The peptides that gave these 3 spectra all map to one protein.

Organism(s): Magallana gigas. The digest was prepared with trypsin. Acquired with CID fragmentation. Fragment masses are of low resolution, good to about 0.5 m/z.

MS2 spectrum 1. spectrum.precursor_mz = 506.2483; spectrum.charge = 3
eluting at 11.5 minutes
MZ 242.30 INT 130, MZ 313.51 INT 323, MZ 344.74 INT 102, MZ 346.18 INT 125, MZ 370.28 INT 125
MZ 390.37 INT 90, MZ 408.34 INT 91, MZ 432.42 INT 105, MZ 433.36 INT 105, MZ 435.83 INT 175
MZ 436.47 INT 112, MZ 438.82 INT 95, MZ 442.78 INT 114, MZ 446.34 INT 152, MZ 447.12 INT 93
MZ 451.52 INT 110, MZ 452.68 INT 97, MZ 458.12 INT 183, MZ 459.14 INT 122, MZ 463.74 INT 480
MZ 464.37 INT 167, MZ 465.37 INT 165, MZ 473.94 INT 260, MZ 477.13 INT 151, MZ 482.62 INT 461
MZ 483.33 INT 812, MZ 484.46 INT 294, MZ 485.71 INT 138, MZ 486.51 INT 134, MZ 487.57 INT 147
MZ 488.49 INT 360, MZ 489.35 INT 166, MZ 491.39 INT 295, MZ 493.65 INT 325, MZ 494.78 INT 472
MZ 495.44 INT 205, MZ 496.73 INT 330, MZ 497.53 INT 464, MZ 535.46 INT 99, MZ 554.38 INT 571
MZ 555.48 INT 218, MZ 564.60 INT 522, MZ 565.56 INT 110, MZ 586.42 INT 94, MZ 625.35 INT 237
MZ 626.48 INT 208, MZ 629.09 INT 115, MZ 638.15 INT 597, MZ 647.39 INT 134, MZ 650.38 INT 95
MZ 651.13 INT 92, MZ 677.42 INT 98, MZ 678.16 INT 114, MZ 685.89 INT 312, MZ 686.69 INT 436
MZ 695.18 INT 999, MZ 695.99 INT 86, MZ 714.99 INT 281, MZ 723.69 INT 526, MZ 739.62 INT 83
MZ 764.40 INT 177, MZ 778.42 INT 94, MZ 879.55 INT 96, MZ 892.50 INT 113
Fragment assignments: 346.18 y3, 483.33 y4, 554.38 y5, 625.35 y6, 313.51 y6^2, 739.62 y7, 370.28 y7^2, 435.83 y8^2, 564.60 y10^2, 638.15 y11^2, 695.18 y12^2, 463.74 y12^3, 723.69 y13^2, 647.39 b6, 778.42 b7, 892.50 b8, 586.42 b11^2, 650.38 b12^2, 685.89 b13^2, 482.62 b9^2 or y13^3, 484.46 y4+i, 555.48 y5+i
Best hit: AGNFKEMNAAHQAK, 99%

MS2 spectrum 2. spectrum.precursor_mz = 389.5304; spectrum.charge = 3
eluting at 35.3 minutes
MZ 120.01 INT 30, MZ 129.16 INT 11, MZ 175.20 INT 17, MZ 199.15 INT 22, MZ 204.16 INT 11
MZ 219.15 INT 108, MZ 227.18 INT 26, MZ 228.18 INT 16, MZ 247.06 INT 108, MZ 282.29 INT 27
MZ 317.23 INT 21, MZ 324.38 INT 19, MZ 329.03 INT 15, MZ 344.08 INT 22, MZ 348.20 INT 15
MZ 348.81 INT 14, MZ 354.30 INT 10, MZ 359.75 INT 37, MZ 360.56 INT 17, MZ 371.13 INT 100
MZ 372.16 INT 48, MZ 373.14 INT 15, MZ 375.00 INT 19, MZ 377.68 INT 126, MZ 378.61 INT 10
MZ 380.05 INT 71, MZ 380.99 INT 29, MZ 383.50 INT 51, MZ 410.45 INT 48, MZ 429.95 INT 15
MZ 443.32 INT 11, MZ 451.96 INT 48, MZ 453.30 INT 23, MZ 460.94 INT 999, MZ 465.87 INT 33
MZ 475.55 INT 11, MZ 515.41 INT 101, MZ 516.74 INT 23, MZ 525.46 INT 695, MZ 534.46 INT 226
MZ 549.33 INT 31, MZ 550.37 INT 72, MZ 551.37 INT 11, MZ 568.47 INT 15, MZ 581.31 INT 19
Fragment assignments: 453.30 y3, 227.18 y3^2, 359.75 y5^2, 410.45 y6^2, 460.94 y7^2, 534.46 y8^2, 247.06 b2, 525.46 y8-H2O^2, 219.15 a2, 120.01 immonium F
Best hit: VFTTHQMFR, 99%

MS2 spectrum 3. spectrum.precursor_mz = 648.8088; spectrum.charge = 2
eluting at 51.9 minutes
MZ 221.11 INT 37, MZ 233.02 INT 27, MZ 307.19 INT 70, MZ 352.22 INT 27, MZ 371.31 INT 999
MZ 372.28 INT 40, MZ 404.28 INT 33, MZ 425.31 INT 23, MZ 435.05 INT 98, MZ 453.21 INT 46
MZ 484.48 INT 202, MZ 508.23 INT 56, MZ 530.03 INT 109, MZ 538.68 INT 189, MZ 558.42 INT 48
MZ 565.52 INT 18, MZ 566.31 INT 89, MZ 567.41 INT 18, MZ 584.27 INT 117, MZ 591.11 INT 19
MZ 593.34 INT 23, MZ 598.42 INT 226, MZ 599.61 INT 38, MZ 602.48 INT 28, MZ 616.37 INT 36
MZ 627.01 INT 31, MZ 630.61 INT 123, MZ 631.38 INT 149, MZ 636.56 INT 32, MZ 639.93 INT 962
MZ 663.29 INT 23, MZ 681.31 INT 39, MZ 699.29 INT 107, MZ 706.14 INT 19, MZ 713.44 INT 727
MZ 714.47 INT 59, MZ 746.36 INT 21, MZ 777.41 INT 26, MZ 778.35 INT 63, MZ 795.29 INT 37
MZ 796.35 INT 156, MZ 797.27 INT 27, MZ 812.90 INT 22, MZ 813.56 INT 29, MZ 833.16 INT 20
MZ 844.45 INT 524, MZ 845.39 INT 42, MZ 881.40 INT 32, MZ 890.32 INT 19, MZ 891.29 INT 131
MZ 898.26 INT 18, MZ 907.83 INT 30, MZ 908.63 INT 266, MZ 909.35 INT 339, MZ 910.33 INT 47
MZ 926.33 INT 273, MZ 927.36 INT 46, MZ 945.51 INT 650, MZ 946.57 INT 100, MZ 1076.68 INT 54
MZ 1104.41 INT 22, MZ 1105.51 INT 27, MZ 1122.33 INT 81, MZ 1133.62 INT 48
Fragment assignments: 371.31 y3, 484.48 y4, 598.42 y5, 713.44 y6, 844.45 y7, 945.51 y8, 1076.68 y9, 538.68 y9^2, 1133.62 y10, 221.11 b2, 352.22 b3, 453.21 b4, 584.27 b5, 699.29 b6, 926.33 b8, 530.03 y9-H2O^2, 566.31 b5-H2O, 681.31 b6-H2O, 795.29 b7-H2O, 796.35 b7-NH3, 909.35 b8-NH3, 1105.51 b10-NH3, 425.31 a4, 639.93 precursor-H2O^2, 372.28 y3+i, 567.41 b5-H2O+i, 599.61 y5+i, 714.47 y6+i, 797.27 b7-NH3+i, 845.39 y7+i, 910.33 b8-NH3+i, 927.36 b8+i, 946.57 y8+i
Best hit: YGMTMDNLPVR, 99%

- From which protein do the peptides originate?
  Uncharacterized protein (CGI_10005411, K1R4R5).

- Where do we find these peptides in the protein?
  YGMTMDNLPVR (36-46), AGNFKEMNAAHQAK (47-60), VFTTHQMFR (84-92).

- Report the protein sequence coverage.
  Coverage = 34/100 residues = 34%.